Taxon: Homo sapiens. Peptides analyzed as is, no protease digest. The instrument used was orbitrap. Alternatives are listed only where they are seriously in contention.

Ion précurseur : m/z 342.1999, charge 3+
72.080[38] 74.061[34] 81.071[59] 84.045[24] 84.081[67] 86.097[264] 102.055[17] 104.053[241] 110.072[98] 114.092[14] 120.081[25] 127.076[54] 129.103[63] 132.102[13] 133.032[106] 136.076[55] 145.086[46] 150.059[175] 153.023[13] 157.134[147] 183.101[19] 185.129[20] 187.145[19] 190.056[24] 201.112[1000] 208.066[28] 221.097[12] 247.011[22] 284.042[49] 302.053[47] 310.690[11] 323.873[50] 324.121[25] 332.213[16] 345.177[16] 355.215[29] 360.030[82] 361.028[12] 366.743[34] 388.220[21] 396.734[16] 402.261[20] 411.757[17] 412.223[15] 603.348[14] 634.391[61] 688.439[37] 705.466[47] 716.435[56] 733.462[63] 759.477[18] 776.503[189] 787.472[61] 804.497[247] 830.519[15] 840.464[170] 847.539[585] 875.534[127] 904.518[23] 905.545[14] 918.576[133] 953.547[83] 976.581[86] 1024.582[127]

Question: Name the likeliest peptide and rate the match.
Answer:
1) ALHRRVAAM | 99%

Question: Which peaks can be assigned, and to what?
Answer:
72.080 → V immonium
86.097 → L/I immonium
104.053 → M immonium
110.072 → H immonium
150.059 → y1
157.134 → a2
185.129 → b2
221.097 → y2
412.223 → y7-NH3 2+
634.391 → b5
705.466 → a6
716.435 → b6-NH3
733.462 → b6
776.503 → a7
787.472 → b7-NH3
804.497 → b7
840.464 → y7
847.539 → a8
875.534 → b8
953.547 → y8
1024.582 → prec

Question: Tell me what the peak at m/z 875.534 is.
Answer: m/z 875.534 is assigned as b8, that is, the first 8 residues (ALHRRVAA), charge 1+.

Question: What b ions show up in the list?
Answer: b2, b5, b6, b7 and b8.

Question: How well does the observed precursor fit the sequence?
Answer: By calculation the m/z is 342.1993, which means an error of +1.8 ppm.